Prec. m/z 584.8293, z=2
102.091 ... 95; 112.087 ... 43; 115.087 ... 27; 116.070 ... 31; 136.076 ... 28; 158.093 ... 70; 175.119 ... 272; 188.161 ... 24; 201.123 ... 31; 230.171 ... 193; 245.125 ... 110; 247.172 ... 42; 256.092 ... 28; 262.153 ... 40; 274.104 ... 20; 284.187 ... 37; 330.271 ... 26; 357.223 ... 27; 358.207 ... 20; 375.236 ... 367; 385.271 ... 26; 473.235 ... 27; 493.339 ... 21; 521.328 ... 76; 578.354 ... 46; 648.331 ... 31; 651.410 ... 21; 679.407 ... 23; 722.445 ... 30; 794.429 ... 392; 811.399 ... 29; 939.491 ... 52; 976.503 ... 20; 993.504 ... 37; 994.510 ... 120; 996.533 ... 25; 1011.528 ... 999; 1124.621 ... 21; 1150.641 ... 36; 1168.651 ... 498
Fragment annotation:
mz,ion
175.119,y1 +R
262.153,y2 +S
375.236,y3 +L
648.331,y6 +GTD
811.399,y7 +Y
521.328,b2 +(+229.16)-KY
578.354,b3 +G
679.407,b4 +T
794.429,b5 +D
158.093,y1-NH3
245.125,y2-NH3
357.223,y3-H2O
358.207,y3-NH3
473.235,y4-NH3
330.271,a1
493.339,a2
651.410,a4
1168.651,parent
256.092,internal GTD-H2O
274.104,internal GTD
112.087,imm. R-NH3
136.076,imm. Y
230.171,whole tag
Suggested sequence: (+229.16)-KYGTDLSR
Conf.: likely
Also possible: K(+229.16)YGTDLSR (long shot)
These differ only in where the modification sits.
Source protein: Sodium/potassium-transporting ATPase subunit alpha-1 (Atp1a1, Q8VDN2)
Location: 54-61
Protein's organism: Mus musculus
Observed mass: 1167.644 Da

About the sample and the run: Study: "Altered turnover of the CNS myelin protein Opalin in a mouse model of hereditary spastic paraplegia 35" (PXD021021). Sample from Mus musculus. Recorded for this sample: material: brain myelin; mixed conditions: wild type and FA2H knockout at 6, 13 and 17 months. Cleavage enzyme: trypsin. Instrument for these spectra: LTQ Orbitrap Velos. These are deconvoluted peaks, so an ion of higher charge, the precursor included, can appear at its 1+ m/z.